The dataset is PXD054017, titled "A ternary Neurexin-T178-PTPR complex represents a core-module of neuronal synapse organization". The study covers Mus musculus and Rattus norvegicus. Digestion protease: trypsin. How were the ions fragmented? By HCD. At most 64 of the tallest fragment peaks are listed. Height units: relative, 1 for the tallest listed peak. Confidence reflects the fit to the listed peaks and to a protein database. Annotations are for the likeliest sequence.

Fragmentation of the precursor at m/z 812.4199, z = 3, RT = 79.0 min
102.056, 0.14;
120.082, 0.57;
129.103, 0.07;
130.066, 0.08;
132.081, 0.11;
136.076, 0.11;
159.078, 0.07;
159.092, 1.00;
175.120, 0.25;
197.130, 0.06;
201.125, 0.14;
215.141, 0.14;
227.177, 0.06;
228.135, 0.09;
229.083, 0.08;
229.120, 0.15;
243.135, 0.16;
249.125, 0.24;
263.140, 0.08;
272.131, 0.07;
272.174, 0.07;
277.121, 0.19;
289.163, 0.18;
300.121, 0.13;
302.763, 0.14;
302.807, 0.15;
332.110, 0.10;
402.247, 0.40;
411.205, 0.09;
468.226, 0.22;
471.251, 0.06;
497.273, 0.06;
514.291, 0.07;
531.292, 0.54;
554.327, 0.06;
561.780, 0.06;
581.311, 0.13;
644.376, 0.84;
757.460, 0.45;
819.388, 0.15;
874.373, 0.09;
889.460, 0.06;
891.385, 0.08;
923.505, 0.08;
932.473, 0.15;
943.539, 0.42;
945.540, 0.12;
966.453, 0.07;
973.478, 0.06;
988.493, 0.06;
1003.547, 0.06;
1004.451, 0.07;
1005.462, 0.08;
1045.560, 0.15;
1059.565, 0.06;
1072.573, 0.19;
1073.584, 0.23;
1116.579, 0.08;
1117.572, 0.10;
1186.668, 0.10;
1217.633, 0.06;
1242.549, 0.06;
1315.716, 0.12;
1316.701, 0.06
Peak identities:
102.056: Imm-E
120.082: Imm-F
159.092: Imm-W
175.120: y1+
197.130: int LT-H2O
201.125: int SI
215.141: int LT
227.177: int LL
228.135: int IN
229.120: int DL
243.135: int EL
249.125: a2+
277.121: b2+
289.163: y2+
332.110: int SED
402.247: y3+
531.292: y4+
644.376: y5+
757.460: y6+
891.385: b8-H2O+
943.539: y7+
1004.451: b9-H2O+
1005.462: b9-H2O+ isotope
1072.573: y8+
1073.584: y8+ isotope
Suggested sequence: FESEDLTSIVELEWLLEINR (90%)
Chemical formula: C110H171N25O37 | Calculated monoisotopic mass: 2434.2268 Da | Precursor error: +4.6 ppm | Matched intensity: 65% | Cleavages seen: 9 of 19 | Residues whose order the peaks leave open: F1-E2, S3-L12